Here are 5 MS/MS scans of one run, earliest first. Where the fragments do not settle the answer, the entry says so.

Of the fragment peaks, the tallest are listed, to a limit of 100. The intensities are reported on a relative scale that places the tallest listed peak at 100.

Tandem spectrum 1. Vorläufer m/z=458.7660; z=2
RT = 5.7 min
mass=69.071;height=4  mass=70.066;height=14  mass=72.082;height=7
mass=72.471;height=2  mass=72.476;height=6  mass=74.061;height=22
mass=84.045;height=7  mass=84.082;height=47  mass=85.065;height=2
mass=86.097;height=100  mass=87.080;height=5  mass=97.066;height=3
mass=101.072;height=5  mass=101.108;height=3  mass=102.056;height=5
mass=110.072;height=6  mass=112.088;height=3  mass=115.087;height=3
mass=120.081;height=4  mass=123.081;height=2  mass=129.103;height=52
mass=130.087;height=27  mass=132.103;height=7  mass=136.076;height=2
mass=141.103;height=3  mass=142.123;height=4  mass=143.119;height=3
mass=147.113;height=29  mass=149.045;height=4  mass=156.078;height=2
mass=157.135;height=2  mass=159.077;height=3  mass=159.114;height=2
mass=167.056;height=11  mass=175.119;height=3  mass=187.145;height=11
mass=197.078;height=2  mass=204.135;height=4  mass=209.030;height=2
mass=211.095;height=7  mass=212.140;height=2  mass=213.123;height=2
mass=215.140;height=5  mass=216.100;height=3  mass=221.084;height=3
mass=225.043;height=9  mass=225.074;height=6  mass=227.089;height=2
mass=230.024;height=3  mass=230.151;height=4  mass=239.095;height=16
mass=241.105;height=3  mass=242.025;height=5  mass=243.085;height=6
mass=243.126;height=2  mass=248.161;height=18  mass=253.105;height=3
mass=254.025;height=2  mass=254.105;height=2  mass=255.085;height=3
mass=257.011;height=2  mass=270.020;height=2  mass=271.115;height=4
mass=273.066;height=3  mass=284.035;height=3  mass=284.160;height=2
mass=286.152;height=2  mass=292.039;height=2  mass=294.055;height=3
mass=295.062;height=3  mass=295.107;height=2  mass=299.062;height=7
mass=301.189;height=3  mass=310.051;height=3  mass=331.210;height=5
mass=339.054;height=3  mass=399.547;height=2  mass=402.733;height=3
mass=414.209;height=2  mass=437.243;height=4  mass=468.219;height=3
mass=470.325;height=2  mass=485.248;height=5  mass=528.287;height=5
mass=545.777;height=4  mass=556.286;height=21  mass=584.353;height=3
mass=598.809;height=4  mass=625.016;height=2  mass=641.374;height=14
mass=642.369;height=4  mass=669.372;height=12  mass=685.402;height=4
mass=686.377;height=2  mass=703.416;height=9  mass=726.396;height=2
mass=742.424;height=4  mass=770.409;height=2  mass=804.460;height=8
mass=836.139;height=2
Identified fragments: 147.113 -> y1 | 248.161 -> y2 | 286.152 -> b2 | 414.209 -> b3 | 485.248 -> b4 | 243.126 -> b4^2+ | 556.286 -> b5 | 669.372 -> b6 | 129.103 -> y1-H2O | 130.087 -> y1-NH3 | 230.151 -> y2-H2O | 468.219 -> b4-NH3 | 102.056 -> a1 | 528.287 -> a5 | 641.374 -> a6 | 74.061 -> Imm-T | 84.045 -> Imm-Q-NH3 | 84.082 -> Imm-K-NH3 | 86.097 -> Imm-L/I | 101.072 -> Imm-Q | 101.108 -> Imm-K | 112.088 -> Imm-R-NH3
Assignment: [Formyl]-TRQAAITK
Certainty: fair
Precursor neutral mass: 915.517 Da

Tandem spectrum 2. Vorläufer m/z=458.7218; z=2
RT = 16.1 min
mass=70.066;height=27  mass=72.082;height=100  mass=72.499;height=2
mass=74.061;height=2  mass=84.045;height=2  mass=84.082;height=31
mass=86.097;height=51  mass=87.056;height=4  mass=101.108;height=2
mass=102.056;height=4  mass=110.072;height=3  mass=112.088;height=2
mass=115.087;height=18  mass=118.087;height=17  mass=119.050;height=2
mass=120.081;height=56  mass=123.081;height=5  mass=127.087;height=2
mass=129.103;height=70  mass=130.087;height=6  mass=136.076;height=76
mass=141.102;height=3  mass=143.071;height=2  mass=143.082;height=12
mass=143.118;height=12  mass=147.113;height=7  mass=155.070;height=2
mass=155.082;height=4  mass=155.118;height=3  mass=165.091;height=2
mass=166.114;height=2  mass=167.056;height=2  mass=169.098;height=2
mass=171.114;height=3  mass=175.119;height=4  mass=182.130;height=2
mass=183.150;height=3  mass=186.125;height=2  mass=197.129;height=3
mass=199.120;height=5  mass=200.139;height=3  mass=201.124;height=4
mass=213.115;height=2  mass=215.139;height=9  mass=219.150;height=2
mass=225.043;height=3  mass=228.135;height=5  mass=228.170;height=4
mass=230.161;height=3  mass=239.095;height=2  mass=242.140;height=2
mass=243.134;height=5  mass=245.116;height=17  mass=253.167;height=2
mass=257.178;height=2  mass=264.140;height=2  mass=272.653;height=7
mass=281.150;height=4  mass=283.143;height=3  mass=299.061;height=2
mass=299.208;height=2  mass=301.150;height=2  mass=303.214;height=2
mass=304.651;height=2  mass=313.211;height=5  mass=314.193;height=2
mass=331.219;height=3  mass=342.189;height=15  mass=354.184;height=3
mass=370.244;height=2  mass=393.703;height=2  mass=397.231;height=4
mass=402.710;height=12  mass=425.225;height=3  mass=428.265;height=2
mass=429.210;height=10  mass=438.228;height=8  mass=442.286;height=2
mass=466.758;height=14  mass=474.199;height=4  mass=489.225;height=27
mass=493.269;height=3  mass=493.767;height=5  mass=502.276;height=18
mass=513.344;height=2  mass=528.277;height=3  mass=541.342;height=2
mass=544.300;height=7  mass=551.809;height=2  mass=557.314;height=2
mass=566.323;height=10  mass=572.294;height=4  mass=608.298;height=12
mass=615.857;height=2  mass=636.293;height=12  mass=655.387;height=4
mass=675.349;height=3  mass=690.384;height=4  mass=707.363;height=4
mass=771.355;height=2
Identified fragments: -
Assignment: no reliable match
Precursor neutral mass: 915.429 Da

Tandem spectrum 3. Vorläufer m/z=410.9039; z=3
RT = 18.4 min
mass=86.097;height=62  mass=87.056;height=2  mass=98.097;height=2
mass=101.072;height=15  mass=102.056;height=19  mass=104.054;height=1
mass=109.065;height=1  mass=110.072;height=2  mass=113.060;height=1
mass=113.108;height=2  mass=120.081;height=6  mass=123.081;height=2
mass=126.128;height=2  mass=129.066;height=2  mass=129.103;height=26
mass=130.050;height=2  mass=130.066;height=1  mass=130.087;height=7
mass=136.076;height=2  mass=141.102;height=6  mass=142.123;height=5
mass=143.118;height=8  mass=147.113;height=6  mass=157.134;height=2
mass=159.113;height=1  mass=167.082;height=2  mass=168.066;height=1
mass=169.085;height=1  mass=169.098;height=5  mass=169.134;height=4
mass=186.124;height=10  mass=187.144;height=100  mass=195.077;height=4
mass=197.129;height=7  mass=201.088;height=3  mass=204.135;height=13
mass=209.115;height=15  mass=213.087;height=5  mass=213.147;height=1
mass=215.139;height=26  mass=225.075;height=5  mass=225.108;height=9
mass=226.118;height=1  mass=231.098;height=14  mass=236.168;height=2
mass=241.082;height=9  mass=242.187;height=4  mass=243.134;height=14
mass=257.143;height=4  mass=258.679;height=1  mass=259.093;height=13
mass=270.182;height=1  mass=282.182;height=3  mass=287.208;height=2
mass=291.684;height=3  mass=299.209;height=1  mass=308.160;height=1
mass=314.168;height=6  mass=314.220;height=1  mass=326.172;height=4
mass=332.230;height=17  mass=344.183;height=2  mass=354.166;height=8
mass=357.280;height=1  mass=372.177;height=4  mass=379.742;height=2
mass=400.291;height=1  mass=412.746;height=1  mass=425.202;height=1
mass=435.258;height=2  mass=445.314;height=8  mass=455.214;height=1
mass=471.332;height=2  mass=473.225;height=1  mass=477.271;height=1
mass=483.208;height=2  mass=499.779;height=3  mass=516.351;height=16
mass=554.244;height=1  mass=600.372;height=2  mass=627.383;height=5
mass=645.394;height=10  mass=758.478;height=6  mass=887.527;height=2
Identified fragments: 147.113 -> y1 | 332.230 -> y2 | 445.314 -> y3 | 516.351 -> y4 | 258.679 -> y4^2+ | 645.394 -> y5 | 758.478 -> y6 | 379.742 -> y6^2+ | 887.527 -> y7 | 215.139 -> b2 | 344.183 -> b3 | 473.225 -> b4 | 129.103 -> y1-H2O | 130.087 -> y1-NH3 | 314.220 -> y2-H2O | 627.383 -> y5-H2O | 435.258 -> y7-H2O^2+ | 499.779 -> y8-H2O^2+ | 197.129 -> b2-H2O | 326.172 -> b3-H2O | 455.214 -> b4-H2O | 187.144 -> a2 | 201.088 -> EA internal | 231.098 -> EE-CO internal | 241.082 -> EE-H2O internal | 243.134 -> LE internal | 259.093 -> EE internal | 299.209 -> LK[Carbamidomethyl] internal | 354.166 -> LEE-H2O internal | 372.177 -> LEE internal | 86.097 -> Imm-L/I | 102.056 -> Imm-E
Assignment: TLEELEALK[Carbamidomethyl]K
Certainty: fair
Precursor neutral mass: 1229.690 Da

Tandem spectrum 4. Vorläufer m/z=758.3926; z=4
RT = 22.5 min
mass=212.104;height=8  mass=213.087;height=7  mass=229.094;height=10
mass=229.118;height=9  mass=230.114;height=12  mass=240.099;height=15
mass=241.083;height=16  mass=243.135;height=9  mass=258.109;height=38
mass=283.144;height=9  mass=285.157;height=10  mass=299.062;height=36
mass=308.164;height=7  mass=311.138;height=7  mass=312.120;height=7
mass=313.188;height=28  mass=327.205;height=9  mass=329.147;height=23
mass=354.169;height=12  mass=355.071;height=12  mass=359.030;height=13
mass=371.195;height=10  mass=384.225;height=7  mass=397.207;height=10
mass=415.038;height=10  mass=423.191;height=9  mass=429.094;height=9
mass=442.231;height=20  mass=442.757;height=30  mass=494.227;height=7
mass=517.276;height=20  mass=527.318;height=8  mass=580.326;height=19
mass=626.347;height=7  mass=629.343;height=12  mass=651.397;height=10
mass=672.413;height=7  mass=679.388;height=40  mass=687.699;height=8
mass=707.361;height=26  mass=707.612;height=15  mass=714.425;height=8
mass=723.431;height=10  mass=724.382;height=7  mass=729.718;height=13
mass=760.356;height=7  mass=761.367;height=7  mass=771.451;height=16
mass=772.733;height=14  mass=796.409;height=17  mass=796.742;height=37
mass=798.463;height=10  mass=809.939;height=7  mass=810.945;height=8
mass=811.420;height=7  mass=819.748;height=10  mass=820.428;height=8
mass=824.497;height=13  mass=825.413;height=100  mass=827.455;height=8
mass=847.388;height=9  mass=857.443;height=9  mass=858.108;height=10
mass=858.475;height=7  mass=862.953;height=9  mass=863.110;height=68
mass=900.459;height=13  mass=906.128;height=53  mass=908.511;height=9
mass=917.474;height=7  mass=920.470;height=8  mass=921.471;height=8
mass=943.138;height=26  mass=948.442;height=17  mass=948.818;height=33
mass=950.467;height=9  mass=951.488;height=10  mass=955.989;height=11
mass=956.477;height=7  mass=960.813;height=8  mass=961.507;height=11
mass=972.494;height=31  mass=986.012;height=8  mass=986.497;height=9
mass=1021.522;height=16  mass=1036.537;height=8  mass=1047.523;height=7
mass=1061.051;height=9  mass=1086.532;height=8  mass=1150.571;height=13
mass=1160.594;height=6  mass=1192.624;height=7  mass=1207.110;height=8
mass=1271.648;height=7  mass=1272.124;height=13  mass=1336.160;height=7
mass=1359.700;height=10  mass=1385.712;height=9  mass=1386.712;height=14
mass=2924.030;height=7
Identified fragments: 517.276 -> y4 | 760.356 -> y6 | 847.388 -> y7 | 948.442 -> y8 | 1047.523 -> y9 | 1160.594 -> y10 | 1359.700 -> y12 | 729.718 -> y20^3+ | 772.733 -> y21^3+ | 796.409 -> y22^3+ | 825.413 -> y23^3+ | 863.110 -> y24^3+ | 906.128 -> y25^3+ | 948.818 -> y26^3+ | 972.494 -> y27^3+ | 313.188 -> b3 | 442.231 -> b4 | 921.471 -> y16-H2O^2+ | 950.467 -> y17-NH3^2+ | 986.012 -> y18-NH3^2+ | 1021.522 -> y19-NH3^2+ | 311.138 -> AQE-H2O internal | 329.147 -> AQE internal | 371.195 -> QEL internal | 796.742 -> y22^3+ M+1
Assignment: LAQELSAEQAAGSRTRQALVTSNENLDR at M+2
Certainty: fair
Also possible: LAQELSAEQ[Deamidated]AAGSRTRQALVTSNENLDR at M+1 - speculative; LAQELSAEQAAGSRTRQ[Deamidated]ALVTSNENLDR at M+1 - speculative
The 1 Da shift has two readings: isotope or deamidation.
Protein: OmpA-like domain-containing protein (NITMOv2_2507, A0A0K2GD97)
Precursor neutral mass: 3029.541 Da (M+2 peak)

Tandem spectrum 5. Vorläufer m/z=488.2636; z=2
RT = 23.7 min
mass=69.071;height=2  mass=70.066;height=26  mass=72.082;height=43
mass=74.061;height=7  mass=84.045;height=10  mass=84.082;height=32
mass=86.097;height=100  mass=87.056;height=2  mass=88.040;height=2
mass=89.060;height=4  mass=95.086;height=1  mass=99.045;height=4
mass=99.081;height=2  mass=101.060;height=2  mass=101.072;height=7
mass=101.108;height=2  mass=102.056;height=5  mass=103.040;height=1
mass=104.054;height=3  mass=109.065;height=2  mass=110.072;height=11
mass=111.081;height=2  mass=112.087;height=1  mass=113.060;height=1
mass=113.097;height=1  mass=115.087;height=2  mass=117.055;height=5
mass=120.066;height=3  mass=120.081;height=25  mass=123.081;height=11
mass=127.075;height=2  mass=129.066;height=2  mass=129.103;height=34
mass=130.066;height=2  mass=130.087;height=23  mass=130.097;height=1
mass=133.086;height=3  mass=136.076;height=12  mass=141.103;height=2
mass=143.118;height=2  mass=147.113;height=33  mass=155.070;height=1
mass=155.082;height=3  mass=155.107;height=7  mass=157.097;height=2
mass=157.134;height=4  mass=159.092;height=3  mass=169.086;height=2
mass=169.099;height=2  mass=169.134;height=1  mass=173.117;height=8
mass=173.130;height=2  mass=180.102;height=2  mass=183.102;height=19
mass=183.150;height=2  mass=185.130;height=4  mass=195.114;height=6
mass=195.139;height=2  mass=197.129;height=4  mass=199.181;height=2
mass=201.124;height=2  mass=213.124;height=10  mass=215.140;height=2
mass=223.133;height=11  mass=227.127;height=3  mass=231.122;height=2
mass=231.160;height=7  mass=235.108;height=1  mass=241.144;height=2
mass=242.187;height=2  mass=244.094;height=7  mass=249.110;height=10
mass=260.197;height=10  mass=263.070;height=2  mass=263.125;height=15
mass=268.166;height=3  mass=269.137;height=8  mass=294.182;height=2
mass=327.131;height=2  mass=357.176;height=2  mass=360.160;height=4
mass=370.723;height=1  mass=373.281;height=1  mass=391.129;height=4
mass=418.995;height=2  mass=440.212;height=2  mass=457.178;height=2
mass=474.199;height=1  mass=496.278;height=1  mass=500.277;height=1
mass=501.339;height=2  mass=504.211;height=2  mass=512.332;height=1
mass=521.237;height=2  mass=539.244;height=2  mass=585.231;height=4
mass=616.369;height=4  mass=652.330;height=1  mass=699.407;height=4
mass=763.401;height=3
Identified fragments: 147.113 -> y1 | 260.197 -> y2 | 373.281 -> y3 | 501.339 -> y4 | 616.369 -> y5 | 763.401 -> y6 | 213.124 -> b2 | 360.160 -> b3 | 129.103 -> y1-H2O | 130.087 -> y1-NH3 | 242.187 -> y2-H2O | 699.407 -> y6-CH4SO | 195.114 -> b2-H2O | 457.178 -> b4-H2O | 539.244 -> b5-CH4SO | 585.231 -> b5-H2O | 652.330 -> b6-CH4SO | 185.130 -> a2 | 357.176 -> DQI internal | 391.129 -> M[Oxidation]DQ internal | 504.211 -> LM[Oxidation]DQ internal | 84.045 -> Imm-Q-NH3 | 84.082 -> Imm-K-NH3 | 86.097 -> Imm-L/I | 88.040 -> Imm-D | 101.072 -> Imm-Q | 101.108 -> Imm-K | 104.054 -> Imm-M
Assignment: [Formyl]-ALM[Oxidation]DQIIK
Certainty: good
Backbone bonds with an ion: 6 of 7
Protein: Uncharacterized protein (NITMOv2_4476, A0A0K2GIT2)
Precursor neutral mass: 974.513 Da

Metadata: organism=Nitrospira moscoviensis. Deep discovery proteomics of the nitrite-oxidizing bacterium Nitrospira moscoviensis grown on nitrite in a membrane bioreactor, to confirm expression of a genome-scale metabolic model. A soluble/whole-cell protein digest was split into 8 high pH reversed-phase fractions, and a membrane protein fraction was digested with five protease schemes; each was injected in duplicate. The sample: strain: M-1; genome: NZ_CP011801.1; material: cells; medium: NOB mineral salts medium with nitrite; setting: membrane bioreactor, steady state; extract: membrane protein fraction (DDM solubilised). Protein cleavage by trypsin. Measured on Q Exactive.